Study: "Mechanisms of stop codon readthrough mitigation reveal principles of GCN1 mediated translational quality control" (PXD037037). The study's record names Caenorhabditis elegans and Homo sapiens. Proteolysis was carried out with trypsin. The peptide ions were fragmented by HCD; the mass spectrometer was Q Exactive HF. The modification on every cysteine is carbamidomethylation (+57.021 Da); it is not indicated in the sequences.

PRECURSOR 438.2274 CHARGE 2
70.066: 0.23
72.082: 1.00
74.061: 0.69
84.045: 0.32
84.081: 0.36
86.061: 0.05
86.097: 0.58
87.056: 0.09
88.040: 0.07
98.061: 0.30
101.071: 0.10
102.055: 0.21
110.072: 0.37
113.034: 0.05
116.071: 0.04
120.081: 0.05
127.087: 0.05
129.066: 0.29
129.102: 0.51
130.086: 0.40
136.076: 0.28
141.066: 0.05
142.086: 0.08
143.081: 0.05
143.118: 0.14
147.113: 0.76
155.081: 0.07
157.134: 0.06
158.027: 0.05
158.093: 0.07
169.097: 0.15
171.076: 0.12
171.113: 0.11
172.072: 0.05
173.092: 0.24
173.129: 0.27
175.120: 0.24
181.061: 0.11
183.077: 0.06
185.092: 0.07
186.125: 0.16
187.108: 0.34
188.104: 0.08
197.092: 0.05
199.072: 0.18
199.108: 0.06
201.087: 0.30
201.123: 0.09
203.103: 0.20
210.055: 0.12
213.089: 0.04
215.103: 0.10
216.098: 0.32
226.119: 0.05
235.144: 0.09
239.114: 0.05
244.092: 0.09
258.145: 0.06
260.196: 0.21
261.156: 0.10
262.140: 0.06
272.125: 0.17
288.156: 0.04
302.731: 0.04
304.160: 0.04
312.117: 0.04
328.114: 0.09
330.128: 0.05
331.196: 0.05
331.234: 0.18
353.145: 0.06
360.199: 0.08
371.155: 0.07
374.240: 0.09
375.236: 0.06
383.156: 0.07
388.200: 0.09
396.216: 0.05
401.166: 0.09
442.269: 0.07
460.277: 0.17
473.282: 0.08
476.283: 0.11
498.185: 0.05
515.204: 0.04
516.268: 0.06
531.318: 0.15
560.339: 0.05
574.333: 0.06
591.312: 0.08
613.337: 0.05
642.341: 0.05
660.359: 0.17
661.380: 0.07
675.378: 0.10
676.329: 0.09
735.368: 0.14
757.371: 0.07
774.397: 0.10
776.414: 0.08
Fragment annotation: 147.113 = y1; 260.196 = y2; 331.234 = y3; 460.277 = y4; 531.318 = y5; 660.359 = y6; 774.397 = y7; 216.098 = b2; 129.102 = y1-H2O; 130.086 = y1-NH3; 442.269 = y4-H2O; 642.341 = y6-H2O; 757.371 = y7-NH3; 199.072 = b2-NH3; 328.114 = b3-NH3; 74.061 = a1; 188.104 = a2; 272.125 = internal AEA; 312.117 = internal EAE-H2O; 330.128 = internal EAE; 401.166 = internal EAEA; 84.045 = Imm-E-H2O; 84.081 = Imm-K-NH3; 86.097 = Imm-L/I; 87.056 = Imm-N; 102.055 = Imm-E
Candidates:
#1 TNEAEAIK | confident, 99%
Elemental formula: C36H62N10O15; Calculated mass: 874.4396 Da; Precursor error: +0.7 ppm; Bond coverage: 7 of 7; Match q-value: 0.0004; Taxon: Caenorhabditis elegans